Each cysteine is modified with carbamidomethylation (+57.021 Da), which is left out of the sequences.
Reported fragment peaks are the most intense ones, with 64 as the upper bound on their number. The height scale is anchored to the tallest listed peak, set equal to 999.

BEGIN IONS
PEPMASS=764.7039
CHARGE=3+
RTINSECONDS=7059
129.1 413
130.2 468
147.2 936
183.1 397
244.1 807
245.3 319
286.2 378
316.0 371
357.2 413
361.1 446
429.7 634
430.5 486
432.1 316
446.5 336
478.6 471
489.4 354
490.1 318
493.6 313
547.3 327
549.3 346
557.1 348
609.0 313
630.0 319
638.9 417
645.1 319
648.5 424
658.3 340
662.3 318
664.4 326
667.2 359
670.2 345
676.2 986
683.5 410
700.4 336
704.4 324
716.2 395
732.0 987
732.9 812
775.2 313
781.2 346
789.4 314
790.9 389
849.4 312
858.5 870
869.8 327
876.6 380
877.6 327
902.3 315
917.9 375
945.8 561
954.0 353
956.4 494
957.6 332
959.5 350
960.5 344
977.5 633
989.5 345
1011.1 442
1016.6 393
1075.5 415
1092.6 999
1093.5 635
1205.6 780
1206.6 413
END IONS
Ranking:
  ERSSS(ph)FISILDDETRDTLK (30%)
  ERSSSFIS(ph)ILDDETRDTLK (25%)
  ERS(ph)SSFISILDDETRDTLK (25%)
  ERSS(ph)SFISILDDETRDTLK (15%)
Too few site-determining ions to place the modification firmly.
Species: Saccharomyces cerevisiae
Identified fragments (top candidate): 147.2 y1+, 286.2 b2+, 658.3 b11++, 732.0 parent-H3PO4+++, 789.4 b7-H3PO4+, 977.5 y8+, 1092.6 y9+, 1093.5 y9+ isotope, 1205.6 y10+, 1206.6 y10+ isotope

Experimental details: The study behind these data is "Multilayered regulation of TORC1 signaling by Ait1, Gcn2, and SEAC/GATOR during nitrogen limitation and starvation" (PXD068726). Sample species: Saccharomyces cerevisiae. Protein cleavage by trypsin. Measured on Orbitrap Fusion Lumos. Fragment masses are of low resolution, good to about 0.5 m/z.